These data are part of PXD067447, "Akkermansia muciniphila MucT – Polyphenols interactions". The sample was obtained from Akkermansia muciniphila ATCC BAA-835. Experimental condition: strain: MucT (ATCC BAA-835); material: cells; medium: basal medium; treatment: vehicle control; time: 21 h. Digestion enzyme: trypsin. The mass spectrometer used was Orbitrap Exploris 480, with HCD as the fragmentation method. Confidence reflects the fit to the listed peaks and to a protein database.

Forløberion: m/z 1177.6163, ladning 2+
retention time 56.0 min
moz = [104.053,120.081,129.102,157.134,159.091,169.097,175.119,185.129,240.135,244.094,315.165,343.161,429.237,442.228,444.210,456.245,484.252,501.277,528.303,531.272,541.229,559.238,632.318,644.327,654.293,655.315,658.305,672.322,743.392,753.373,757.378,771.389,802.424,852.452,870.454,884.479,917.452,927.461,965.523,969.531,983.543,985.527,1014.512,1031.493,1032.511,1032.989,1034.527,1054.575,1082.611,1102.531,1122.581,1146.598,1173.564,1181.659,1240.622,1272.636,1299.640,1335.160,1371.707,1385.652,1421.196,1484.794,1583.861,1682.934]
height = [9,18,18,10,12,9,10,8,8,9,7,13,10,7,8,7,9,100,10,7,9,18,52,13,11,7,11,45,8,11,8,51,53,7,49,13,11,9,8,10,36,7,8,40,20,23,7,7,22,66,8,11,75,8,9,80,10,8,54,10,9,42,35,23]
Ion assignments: 104.053 is Imm-M, 175.119 is y1, 244.094 is b3, 315.165 is a4, 343.161 is b4, 429.237 is internal VTDI, 444.210 is b5, 484.252 is y4-NH3, 501.277 is y4, 541.229 is b6-H2O, 559.238 is b6, 632.318 is y5, 644.327 is a7, 672.322 is b7, 743.392 is a8, 753.373 is b8-H2O, 771.389 is b8, 802.424 is y7, 852.452 is b9-H2O, 870.454 is b9, 917.452 is y8, 965.523 is b10-H2O, 983.543 is b10, 1031.493 is y9, 1082.611 is b11, 1102.531 is y10, 1173.564 is y11, 1272.636 is y12, 1371.707 is y13, 1484.794 is y14, 1583.861 is y15, 1682.934 is y16
Ranked matches:
1. GADVTDIVVLVVAANDGIMPQTR, probability 90%
Modified residues: none
Precursor mass error: -5.6 ppm
Share of listed intensity explained: 75%
Backbone bonds with an ion: 17 of 22
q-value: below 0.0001
Measured neutral mass: 2353.218 Da